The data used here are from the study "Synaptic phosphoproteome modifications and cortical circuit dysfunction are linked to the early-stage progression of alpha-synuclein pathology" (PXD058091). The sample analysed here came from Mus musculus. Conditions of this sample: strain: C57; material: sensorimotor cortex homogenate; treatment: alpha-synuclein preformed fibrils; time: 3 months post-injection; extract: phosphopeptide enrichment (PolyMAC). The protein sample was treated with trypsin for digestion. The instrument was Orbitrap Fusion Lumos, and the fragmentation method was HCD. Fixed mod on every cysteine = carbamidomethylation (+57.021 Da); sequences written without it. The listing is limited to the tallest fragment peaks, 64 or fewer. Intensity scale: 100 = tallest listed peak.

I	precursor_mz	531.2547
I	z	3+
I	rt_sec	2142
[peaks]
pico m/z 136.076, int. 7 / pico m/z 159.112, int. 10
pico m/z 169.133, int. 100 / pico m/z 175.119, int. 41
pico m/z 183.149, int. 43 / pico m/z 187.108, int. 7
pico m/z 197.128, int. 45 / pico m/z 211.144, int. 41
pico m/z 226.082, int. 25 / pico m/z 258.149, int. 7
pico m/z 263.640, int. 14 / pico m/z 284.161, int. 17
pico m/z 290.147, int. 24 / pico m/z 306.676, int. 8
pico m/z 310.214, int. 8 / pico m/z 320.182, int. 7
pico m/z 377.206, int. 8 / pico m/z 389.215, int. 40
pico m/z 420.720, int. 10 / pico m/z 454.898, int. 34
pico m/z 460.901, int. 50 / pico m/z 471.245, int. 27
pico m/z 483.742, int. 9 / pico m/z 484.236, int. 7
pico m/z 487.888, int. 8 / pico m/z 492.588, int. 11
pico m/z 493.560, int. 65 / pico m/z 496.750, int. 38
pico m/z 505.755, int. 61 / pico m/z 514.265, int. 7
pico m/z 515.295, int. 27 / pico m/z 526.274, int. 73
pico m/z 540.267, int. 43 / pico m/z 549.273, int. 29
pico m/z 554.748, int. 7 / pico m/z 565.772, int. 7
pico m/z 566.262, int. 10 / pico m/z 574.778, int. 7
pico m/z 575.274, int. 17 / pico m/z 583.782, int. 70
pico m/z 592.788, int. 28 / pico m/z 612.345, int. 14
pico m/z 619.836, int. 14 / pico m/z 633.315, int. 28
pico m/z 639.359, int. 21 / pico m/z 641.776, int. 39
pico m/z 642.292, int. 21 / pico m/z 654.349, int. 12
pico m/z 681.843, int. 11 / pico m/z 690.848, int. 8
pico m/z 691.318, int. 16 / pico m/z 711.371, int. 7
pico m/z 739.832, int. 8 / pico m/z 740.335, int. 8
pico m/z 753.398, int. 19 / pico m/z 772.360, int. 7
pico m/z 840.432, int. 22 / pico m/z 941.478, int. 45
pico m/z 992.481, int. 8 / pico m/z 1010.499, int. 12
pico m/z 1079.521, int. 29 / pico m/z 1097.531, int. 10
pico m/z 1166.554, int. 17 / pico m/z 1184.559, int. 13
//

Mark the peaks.
175.12 is y1 +R; 290.15 is y2 +D; 389.22 is y3 +V; 526.27 is y4 +H; 263.64 is y4++; 639.36 is y5 +L; 320.18 is y5++; 753.40 is y6 +N; 377.21 is y6++; 840.43 is y7 +S; 420.72 is y7++; 941.48 is y8 +T; 471.25 is y8++; 554.75 is y9++ +S[Phospho]; 641.78 is y11++ +SS; 691.32 is y12++ +V; 739.83 is y13++ +P; 493.56 is y13+++; 211.14 is b2 +LP; 310.21 is b3 +V; 1010.50 is y9-H3PO4; 505.76 is y9-H3PO4++; 1097.53 is y10-H3PO4; 549.27 is y10-H3PO4++; 1184.56 is y11-H3PO4; 592.79 is y11-H3PO4++; 690.85 is y13-H3PO4++; 654.35 is b7-H3PO4; 183.15 is a2; 159.11 is int(VS-CO); 169.13 is int(PV-CO); 187.11 is int(VS); 197.13 is int(PV); 284.16 is int(PVS); 740.34 is y13++ isotope

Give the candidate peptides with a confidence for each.
LPVSSS[Phospho]TSNLHVDR
ID confidence: confident